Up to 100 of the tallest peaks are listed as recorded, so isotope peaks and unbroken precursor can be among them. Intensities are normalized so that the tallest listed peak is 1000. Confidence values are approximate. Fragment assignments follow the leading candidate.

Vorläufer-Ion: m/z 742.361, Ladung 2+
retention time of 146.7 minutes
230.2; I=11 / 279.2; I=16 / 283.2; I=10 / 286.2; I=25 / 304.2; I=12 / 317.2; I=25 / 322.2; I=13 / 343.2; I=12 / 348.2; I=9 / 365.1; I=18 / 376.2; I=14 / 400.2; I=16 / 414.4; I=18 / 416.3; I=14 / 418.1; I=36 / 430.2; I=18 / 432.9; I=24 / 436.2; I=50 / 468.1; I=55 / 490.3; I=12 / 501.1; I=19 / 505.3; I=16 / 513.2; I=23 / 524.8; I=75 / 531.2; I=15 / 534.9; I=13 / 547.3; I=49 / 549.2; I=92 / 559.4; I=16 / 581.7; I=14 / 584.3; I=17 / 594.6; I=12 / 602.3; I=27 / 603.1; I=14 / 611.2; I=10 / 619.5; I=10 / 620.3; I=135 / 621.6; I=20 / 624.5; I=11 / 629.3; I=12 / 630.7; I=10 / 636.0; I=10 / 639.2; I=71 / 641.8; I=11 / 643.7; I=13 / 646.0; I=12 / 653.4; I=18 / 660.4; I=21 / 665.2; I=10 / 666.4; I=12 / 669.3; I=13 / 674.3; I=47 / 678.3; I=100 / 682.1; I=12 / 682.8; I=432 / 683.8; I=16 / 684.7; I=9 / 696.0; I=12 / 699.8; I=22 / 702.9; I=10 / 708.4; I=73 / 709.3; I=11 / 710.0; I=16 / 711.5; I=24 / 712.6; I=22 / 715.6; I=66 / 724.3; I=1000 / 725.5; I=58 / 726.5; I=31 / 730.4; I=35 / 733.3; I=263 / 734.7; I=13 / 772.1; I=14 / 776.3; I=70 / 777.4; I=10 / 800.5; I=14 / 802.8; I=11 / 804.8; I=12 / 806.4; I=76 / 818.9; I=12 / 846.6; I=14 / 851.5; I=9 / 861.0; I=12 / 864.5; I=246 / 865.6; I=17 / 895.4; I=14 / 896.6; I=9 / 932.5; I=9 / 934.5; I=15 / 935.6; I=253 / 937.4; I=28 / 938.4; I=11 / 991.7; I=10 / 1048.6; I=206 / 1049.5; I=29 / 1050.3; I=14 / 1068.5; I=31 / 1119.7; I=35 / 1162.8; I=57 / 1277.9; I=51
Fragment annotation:
m/z 436.2: y(4)
m/z 549.2: y(5) +L
m/z 620.3: y(6) +A
m/z 806.4: y(7) +W
m/z 937.4: y(8) +M
m/z 1068.5: y(9) +M
m/z 317.2: b(1) +(tmt)-S
m/z 547.3: b(3) +VM
m/z 678.3: b(4) +M
m/z 864.5: b(5) +W
m/z 935.6: b(6) +A
m/z 1048.6: b(7) +L
m/z 1162.8: b(8) +N
m/z 1277.9: b(9) +D
m/z 418.1: y(4)-H2O
m/z 602.3: y(6)-H2O
m/z 660.4: b(4)-H2O
m/z 733.3: p-H2O^2+
m/z 603.1: y(6)-H2O isotope
m/z 865.6: b(5) isotope
m/z 938.4: y(8) isotope
m/z 1049.5: b(7) isotope
Proposed sequence: (tmt)-SVMMWALNDST, confident
Mods: a TMT 6/10/11-plex tag on the N-terminus
Elemental formula: C61[13C]4H103N14[15N]O20S2
Monoisotopic mass: 1482.7050 Da
Intensity explained: 38%
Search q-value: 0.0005
Protein: Guanine nucleotide-binding protein (PAPYR_234, A0ABQ8UVT2)
Residues: 42-52
Protein's organism: Paratrimastix pyriformis
Order taken from the database: S10-T11

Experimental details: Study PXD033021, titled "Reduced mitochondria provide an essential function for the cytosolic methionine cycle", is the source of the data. The sample analysed here came from Paratrimastix pyriformis. The sample: material: cells; tmt channels: differential centrifugation subcellular fractions (LOPIT). Cleavage enzyme: trypsin. Mass spectrometer: Orbitrap Fusion. Fragmentation method: CID. Fragments were measured at unit resolution, so match them within 0.5 m/z.